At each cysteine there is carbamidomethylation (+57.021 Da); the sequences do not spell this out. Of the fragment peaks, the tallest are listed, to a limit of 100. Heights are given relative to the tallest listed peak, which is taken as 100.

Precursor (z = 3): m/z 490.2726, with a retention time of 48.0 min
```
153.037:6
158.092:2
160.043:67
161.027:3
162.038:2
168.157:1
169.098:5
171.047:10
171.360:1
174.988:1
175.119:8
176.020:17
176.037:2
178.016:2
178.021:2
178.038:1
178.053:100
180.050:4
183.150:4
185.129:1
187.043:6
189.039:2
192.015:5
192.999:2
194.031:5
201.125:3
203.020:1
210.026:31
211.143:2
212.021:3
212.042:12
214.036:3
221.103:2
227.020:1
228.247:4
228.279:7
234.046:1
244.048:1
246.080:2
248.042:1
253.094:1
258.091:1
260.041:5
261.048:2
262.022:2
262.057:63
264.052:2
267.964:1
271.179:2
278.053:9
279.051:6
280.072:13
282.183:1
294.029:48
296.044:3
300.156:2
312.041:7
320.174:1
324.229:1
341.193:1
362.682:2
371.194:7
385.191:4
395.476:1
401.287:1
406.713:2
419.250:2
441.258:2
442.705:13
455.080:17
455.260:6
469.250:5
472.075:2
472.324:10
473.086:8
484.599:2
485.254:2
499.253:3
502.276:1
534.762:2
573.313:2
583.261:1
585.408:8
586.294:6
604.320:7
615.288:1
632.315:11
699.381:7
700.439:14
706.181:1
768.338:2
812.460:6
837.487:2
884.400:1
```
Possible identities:
#1 RPSQYHDIAILR: 90%
Molecular formula: C65H105N21O18; Precursor neutral mass: 1467.796 Da
Ion assignments: 700.439 y6, 442.705 b7++, 632.315 b5, 472.324 y4, 585.408 y5, 175.119 y1, 604.320 a5, 469.250 b4, 385.191 b6++, 499.253 b8++, 534.762 b9++, 419.250 y7++, 271.179 y2-NH3, 441.258 a4, 837.487 y7, 158.092 y1-NH3, 484.599 prec-NH3+++, 884.400 b7, 401.287 y3, 615.288 b5-NH3, 341.193 b3

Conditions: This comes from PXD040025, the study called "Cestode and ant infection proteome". Sample origin: Temnothorax nylanderi. Cleaved with trypsin. Fragmentation by HCD; spectra measured on Q Exactive HF.